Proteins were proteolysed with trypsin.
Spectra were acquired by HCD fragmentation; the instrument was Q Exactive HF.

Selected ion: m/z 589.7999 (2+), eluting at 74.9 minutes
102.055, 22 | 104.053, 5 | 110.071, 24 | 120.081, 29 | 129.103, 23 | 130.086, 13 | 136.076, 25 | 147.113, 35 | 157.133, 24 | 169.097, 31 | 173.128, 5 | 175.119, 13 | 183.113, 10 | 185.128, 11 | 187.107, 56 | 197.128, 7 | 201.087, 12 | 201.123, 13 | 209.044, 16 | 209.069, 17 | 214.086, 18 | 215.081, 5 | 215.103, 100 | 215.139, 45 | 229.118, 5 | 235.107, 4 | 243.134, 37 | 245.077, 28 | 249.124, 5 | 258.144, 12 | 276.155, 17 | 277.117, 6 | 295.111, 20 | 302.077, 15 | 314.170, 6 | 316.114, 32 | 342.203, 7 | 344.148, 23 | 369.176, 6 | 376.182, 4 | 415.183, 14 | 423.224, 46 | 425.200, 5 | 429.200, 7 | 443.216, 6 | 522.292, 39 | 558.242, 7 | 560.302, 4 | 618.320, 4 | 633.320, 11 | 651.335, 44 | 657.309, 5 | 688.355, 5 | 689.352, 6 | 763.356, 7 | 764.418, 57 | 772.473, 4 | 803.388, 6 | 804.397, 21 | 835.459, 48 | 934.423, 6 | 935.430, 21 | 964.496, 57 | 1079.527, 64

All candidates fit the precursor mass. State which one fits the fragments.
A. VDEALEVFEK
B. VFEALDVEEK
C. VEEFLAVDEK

The answer is A.

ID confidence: near certain
Matched peaks: immonium E (102.055), immonium F (120.081), y(1)-H2O (129.103), y(1)-NH3 (130.086), y(1) (147.113), internal AL-CO (157.133), internal AL (185.128), a(2) (187.107), internal EA (201.087), internal EV-CO (201.123), b(2) (215.103), internal LE-CO (215.139), internal EV (229.118), internal LE (243.134), internal DE (245.077), internal FE-CO (249.124), y(2)-H2O (258.144), y(2) (276.155), internal FE (277.117), internal EAL (314.170), internal DEA (316.114), internal LEV (342.203), b(3) (344.148), b(4) (415.183), y(3) (423.224), internal DEAL (429.200), internal EALE (443.216), y(4) (522.292), y(5)-H2O (633.320), y(5) (651.335), b(6) (657.309), y(6) (764.418), y(7) (835.459), y(8) (964.496), y(9) (1079.527)